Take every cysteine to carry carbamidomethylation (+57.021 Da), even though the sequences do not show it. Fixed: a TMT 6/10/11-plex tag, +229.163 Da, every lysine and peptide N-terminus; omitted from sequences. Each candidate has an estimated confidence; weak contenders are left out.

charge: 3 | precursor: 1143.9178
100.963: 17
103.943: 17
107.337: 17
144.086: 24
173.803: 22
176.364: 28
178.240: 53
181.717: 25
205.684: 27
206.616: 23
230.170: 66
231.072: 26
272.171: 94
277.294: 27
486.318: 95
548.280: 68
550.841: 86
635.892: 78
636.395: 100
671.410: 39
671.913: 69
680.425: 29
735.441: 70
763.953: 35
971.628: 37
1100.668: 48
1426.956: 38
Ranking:
  KVAVDELGAQGCTVTVSDLYAMDFEPR (probable)
Calculated mass: 3428.7362 Da; Explained intensity: 65%; Cleavages seen: 8 of 26; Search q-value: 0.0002; Taxon: Felis catus; Neutral mass: 3428.732 Da; Order taken from the database: K1-D5, L7-G8, C12-D23, F24-E25, P26-R27
Assignments:
230.170,tag ion
272.171,y2
486.318,b5²⁺
548.280,y4
550.841,b6²⁺
635.892,b8²⁺
636.395,b8²⁺ M+1
671.410,b9²⁺
735.441,b10²⁺
763.953,b11²⁺
971.628,b5
1100.668,b6

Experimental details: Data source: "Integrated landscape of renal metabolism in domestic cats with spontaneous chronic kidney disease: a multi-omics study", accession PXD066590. In terms of species, the sample is from Felis catus. Sample details: material: kidney medulla. Enzyme: trypsin. Acquired on Orbitrap Fusion Lumos.